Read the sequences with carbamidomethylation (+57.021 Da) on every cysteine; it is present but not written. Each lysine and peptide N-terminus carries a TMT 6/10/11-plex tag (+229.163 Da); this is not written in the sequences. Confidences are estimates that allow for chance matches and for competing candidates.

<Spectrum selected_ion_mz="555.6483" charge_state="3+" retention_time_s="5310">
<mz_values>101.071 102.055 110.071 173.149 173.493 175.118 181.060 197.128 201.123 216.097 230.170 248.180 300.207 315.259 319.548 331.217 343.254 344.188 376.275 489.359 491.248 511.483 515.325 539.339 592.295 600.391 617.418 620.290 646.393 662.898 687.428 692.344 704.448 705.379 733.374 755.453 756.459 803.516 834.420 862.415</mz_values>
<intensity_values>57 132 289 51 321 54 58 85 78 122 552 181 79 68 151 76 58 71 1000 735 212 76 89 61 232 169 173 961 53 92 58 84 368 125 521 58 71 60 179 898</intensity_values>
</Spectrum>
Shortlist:
* TCEIEVSQLK (99%)
Modified residues: only the fixed ones; Molecular formula: C66[13C]8H127N15[15N]2O23S; Theoretical neutral mass: 1663.9221 Da; Mass error: +0.6 ppm; Intensity explained: 76%; Backbone bonds with an ion: 9 of 9; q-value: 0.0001; Neutral mass: 1663.923 Da
Assigned peaks:
ion	m/z
immonium Q	101.071
immonium E	102.055
internal SQ	216.097
cleaved tag	230.170
b1	331.217
y1	376.275
y2	489.359
b2	491.248
a3	592.295
y3-NH3	600.391
y3	617.418
b3	620.290
y4-NH3	687.428
y4	704.448
a4	705.379
b4	733.374
y5	803.516
a5	834.420
b5	862.415

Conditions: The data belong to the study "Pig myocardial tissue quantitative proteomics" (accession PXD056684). Sample: Sus scrofa domesticus. The sample: strain: Large White; material: myocardial tissue. Digest: trypsin. For these measurements the instrument was Orbitrap Fusion and fragmentation was done by HCD.